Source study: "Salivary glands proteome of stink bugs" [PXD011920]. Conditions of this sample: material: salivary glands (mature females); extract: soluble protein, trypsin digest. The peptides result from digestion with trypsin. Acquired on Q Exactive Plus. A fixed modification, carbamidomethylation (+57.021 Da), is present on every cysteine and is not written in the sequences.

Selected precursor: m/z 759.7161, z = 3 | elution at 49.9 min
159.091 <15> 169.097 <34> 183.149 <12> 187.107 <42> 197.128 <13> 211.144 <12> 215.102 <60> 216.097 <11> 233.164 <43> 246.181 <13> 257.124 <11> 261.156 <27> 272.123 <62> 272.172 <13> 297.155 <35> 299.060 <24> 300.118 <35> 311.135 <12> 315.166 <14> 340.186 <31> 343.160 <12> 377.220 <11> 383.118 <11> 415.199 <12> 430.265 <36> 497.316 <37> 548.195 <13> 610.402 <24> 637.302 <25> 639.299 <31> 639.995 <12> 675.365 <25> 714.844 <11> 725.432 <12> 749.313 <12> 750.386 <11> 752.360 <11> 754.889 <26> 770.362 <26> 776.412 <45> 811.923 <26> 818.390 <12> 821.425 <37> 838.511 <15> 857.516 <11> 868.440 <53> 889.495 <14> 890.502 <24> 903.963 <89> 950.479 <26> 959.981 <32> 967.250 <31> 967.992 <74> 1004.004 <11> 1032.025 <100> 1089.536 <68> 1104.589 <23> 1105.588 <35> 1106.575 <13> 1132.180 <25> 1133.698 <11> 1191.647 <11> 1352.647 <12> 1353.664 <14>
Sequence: VDGAQANLRPAAYEALMEMVK
Certainty: 0.99
Close rivals: none close
PTMs: none
Calculated mass: 2276.1293 Da
Precursor error: -1.3 ppm
Intensity explained: 47%
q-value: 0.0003
Residues the ladder does not order: N7-L8, P10-E14, M17-E18, V20-K21
Matched peaks: internal PA = 169.097; a2+ = 187.107; b2+ = 215.102; y2+ = 246.181; internal GAQ = 257.124; b3+ = 272.123; a4+ = 315.166; b4+ = 343.160; y3+ = 377.220; y5+ = 637.302; y6+ = 750.386; b8-NH3+ = 752.360; y13++ = 754.889; b16-H2O++ = 811.923; y7+ = 821.425; y15++ = 868.440; y16++ = 903.963; y17++ = 967.992; y19++ = 1032.025; y20++ = 1089.536; y12+ = 1352.647